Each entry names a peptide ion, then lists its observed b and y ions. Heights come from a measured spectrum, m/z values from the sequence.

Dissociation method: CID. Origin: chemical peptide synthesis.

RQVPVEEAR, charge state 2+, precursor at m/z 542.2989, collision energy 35
175.119 8 = y1
241.148 1 = b4^2
246.156 71 = y2
285.167 3 = b2
290.682 1 = b5^2
302.158 1 = y5^2
350.685 1 = y6^2
355.203 1 = b6^2
375.199 17 = y3
384.235 9 = b3
400.219 1 = y7^2
419.725 2 = b7^2
455.243 3 = b8^2
464.248 1 = y8^2
481.288 1 = b4
504.241 2 = y4
580.357 7 = b5
603.310 1 = y5
700.362 16 = y6
709.399 32 = b6
799.431 10 = y7
838.442 100 = b7
909.479 17 = b8
927.489 18 = y8

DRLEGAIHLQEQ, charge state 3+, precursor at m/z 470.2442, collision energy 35
136.571 1 = b2^2
147.076 11 = y1
193.113 1 = b3^2
272.135 1 = b2
276.119 9 = y2
286.145 1 = b5^2
327.664 1 = y5^2
378.206 2 = b7^2
384.206 1 = y6^2
385.219 2 = b3
404.178 1 = y3
419.725 1 = y7^2
448.235 1 = y8^2
503.277 6 = b9^2
514.262 5 = b4
517.262 2 = y4
567.307 100 = b10^2
571.283 4 = b5
642.321 5 = b6
647.349 1 = y11^2
654.321 1 = y5
755.405 1 = b7
767.405 1 = y6
838.442 1 = y7
892.464 1 = b8
895.463 1 = y8
1005.548 1 = b9
1024.506 1 = y9

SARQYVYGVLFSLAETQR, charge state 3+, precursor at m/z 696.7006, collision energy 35
202.616 1 = y3^2
222.122 1 = b4^2
267.138 1 = y4^2
303.178 14 = y2
315.178 2 = b3
353.188 2 = b6^2
359.198 1 = y6^2
404.225 37 = y3
443.236 1 = b4
463.230 5 = b8^2
476.248 8 = y8^2
512.764 26 = b9^2
532.790 3 = y9^2
533.268 85 = y4
569.306 35 = b10^2
582.325 2 = y10^2
604.305 100 = y5
606.299 5 = b5
610.835 4 = y11^2
642.840 25 = b11^2
686.356 31 = b12^2
692.367 1 = y12^2
705.368 10 = b6
717.389 25 = y6
742.898 42 = b13^2
778.417 99 = b14^2
804.421 30 = y7
823.433 2 = y14^2
842.938 58 = b15^2
868.431 4 = b7
893.462 41 = b16^2
925.453 4 = b8
951.489 28 = y8
957.491 21 = b17^2
965.513 1 = y16^2
1024.521 13 = b9
1064.573 4 = y9
1137.605 7 = b10
1163.642 1 = y10
1220.663 1 = y11
1284.674 1 = b11
1371.706 1 = b12

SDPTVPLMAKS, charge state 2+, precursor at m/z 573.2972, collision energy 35
203.066 1 = b2
234.145 2 = y2
275.157 1 = y5^2
300.119 1 = b3
305.182 1 = y3
373.217 1 = y7^2
401.167 1 = b4
423.741 1 = y8^2
436.222 1 = y4
472.268 100 = y9^2
500.235 13 = b5
520.776 15 = b10^2
529.781 1 = y10^2
549.307 1 = y5
597.288 1 = b6
646.359 23 = y6
710.372 1 = b7
745.428 2 = y7
841.412 1 = b8
846.475 1 = y8
912.450 3 = b9
943.528 4 = y9
1040.544 1 = b10
1058.555 1 = y10

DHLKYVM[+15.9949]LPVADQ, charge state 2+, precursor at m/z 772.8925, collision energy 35
253.093 6 = b2
262.103 3 = y2
333.140 7 = y3
366.177 9 = b3
432.209 1 = y4
452.223 1 = b7^2
494.272 5 = b4
508.765 1 = b8^2
529.262 75 = y5
557.292 4 = b9^2
606.826 24 = b10^2
642.344 57 = b11^2
642.346 57 = y6
646.850 1 = y11^2
657.336 5 = b5
699.858 87 = b12^2
715.379 12 = y12^2
756.404 20 = b6
789.381 7 = y7
888.450 4 = y8
903.439 26 = b7
1016.523 100 = b8
1051.513 8 = y9
1113.576 2 = b9
1179.608 8 = y10
1212.645 27 = b10
1283.682 12 = b11
1292.692 9 = y11
1398.709 6 = b12

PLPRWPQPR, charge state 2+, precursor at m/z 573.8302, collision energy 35
175.119 7 = y1
211.144 12 = b2
249.145 1 = y4^2
272.172 12 = y2
308.197 1 = b3
325.692 1 = b5^2
342.185 1 = y5^2
374.219 1 = b6^2
400.230 5 = y3
420.235 1 = y6^2
438.248 5 = b7^2
464.298 18 = b4
468.762 100 = y7^2
486.774 5 = b8^2
497.283 47 = y4
525.304 18 = y8^2
650.377 14 = b5
683.362 62 = y5
747.430 3 = b6
839.464 2 = y6
875.489 47 = b7
936.516 11 = y7
972.541 12 = b8
1049.600 1 = y8

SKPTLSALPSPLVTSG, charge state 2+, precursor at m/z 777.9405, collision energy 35
216.134 1 = b2
264.119 6 = y3
313.187 1 = b3
363.187 2 = y4
414.235 1 = b4
448.266 1 = b9^2
476.271 2 = y5
527.319 9 = b5
540.308 1 = b11^2
573.324 16 = y6
614.351 5 = b6
646.385 11 = b13^2
660.356 4 = y7
685.388 24 = b7
696.909 19 = b14^2
734.424 1 = y15^2
740.424 16 = b15^2
757.409 100 = y8
798.472 82 = b8
870.493 26 = y9
895.525 5 = b9
941.530 4 = y10
982.557 20 = b10
1028.562 14 = y11
1079.609 1 = b11
1141.646 2 = y12
1192.694 14 = b12
1242.694 1 = y13
1291.762 42 = b13
1339.747 16 = y14
1392.810 1 = b14

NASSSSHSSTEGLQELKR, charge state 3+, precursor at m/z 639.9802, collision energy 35
186.087 1 = b2
208.653 1 = y3^2
273.119 1 = b3
273.174 1 = y4^2
303.214 1 = y2
336.141 1 = b7^2
337.203 1 = y5^2
360.151 1 = b4
379.657 1 = b8^2
393.745 1 = y6^2
416.298 2 = y3
422.256 5 = y7^2
423.173 1 = b9^2
447.183 1 = b5
486.777 1 = y8^2
534.215 1 = b6
537.301 3 = y9^2
538.218 1 = b11^2
545.341 4 = y4
566.729 7 = b12^2
580.817 3 = y10^2
623.271 5 = b13^2
624.333 6 = y11^2
671.274 1 = b7
673.399 5 = y5
687.300 1 = b14^2
692.863 6 = y12^2
736.379 16 = y13^2
751.821 1 = b15^2
758.306 1 = b8
779.895 21 = y14^2
786.483 1 = y6
823.411 53 = y15^2
843.505 4 = y7
845.338 1 = b9
866.927 100 = y16^2
872.411 1 = b17^2
902.445 5 = y17^2
946.386 1 = b10
972.547 1 = y8
1073.595 1 = y9
1075.429 2 = b11
1132.450 1 = b12
1160.627 1 = y10
1245.534 1 = b13
1247.659 1 = y11
1373.593 1 = b14
1384.718 1 = y12
1471.750 1 = y13
1502.635 1 = b15
1558.782 1 = y14
1615.719 1 = b16

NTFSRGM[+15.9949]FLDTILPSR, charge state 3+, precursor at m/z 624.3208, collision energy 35
175.119 1 = y1
180.106 1 = y3^2
216.098 5 = b2
236.648 1 = y4^2
262.151 4 = y2
293.190 1 = y5^2
332.164 1 = b6^2
359.204 53 = y3
363.166 4 = b3
401.227 5 = y7^2
405.682 2 = b7^2
450.198 2 = b4
472.288 100 = y4
479.216 7 = b8^2
531.303 6 = y9^2
535.758 36 = b9^2
585.372 28 = y5
593.271 29 = b10^2
604.821 9 = y10^2
606.299 30 = b5
633.332 7 = y11^2
643.795 54 = b11^2
663.321 2 = b6
686.420 36 = y6
700.337 55 = b12^2
711.382 6 = y12^2
754.898 43 = y13^2
756.879 77 = b13^2
801.446 38 = y7
805.406 12 = b14^2
810.356 6 = b7
828.432 59 = y14^2
848.922 4 = b15^2
878.956 4 = y15^2
914.531 4 = y8
957.425 5 = b8
1061.599 1 = y9
1070.509 6 = b9
1185.536 5 = b10
1208.634 1 = y10
1265.656 1 = y11
1286.583 1 = b11
1399.667 1 = b12
1421.757 1 = y12

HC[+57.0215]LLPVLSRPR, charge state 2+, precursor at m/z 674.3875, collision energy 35
272.172 12 = y2
298.097 35 = b2
311.163 1 = b5^2
364.232 2 = y6^2
411.181 26 = b3
412.759 7 = y7^2
417.239 1 = b7^2
428.273 3 = y3
460.755 2 = b8^2
469.301 4 = y8^2
515.305 15 = y4
524.265 35 = b4
525.843 17 = y9^2
587.332 4 = b10^2
605.858 44 = y10^2
621.318 13 = b5
720.386 8 = b6
727.457 4 = y6
824.510 100 = y7
833.470 4 = b7
920.502 12 = b8
937.594 23 = y8
1050.678 23 = y9
1076.603 10 = b9
1173.656 3 = b10
1210.709 7 = y10

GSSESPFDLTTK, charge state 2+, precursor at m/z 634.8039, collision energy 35
232.093 1 = b3
248.160 5 = y2
349.208 15 = y3
361.135 8 = b4
362.697 1 = y6^2
411.224 2 = y7^2
448.167 23 = b5
454.740 3 = y8^2
462.292 9 = y4
519.261 2 = y9^2
545.220 7 = b6
562.777 32 = y10^2
577.319 6 = y5
606.293 3 = y11^2
692.289 3 = b7
724.388 4 = y6
807.316 7 = b8
821.440 100 = y7
908.472 69 = y8
920.400 13 = b9
1021.447 5 = b10
1037.515 10 = y9
1122.495 3 = b11
1124.547 3 = y10

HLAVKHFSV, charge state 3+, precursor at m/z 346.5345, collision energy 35
118.086 14 = y1
126.079 1 = b2^2
205.118 13 = y2
211.132 1 = b4^2
245.126 1 = y4^2
251.150 24 = b2
275.179 1 = b5^2
309.174 2 = y5^2
322.187 8 = b3
352.187 1 = y3
358.708 1 = y6^2
394.227 12 = y7^2
417.243 35 = b7^2
421.256 7 = b4
450.769 20 = y8^2
460.759 100 = b8^2
489.246 2 = y4
549.351 4 = b5
617.341 4 = y5
686.410 1 = b6
716.409 1 = y6
787.446 1 = y7

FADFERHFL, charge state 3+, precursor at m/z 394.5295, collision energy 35
132.102 2 = y1
208.618 1 = y3^2
219.113 9 = b2
279.170 4 = y2
286.669 2 = y4^2
334.140 2 = b3
351.190 3 = y5^2
383.680 1 = b6^2
424.724 13 = y6^2
452.209 11 = b7^2
481.208 1 = b4
482.238 100 = y7^2
517.756 98 = y8^2
525.743 4 = b8^2
572.330 1 = y4
610.251 1 = b5
701.373 1 = y5
766.352 1 = b6
848.441 1 = y6
903.411 1 = b7
963.468 1 = y7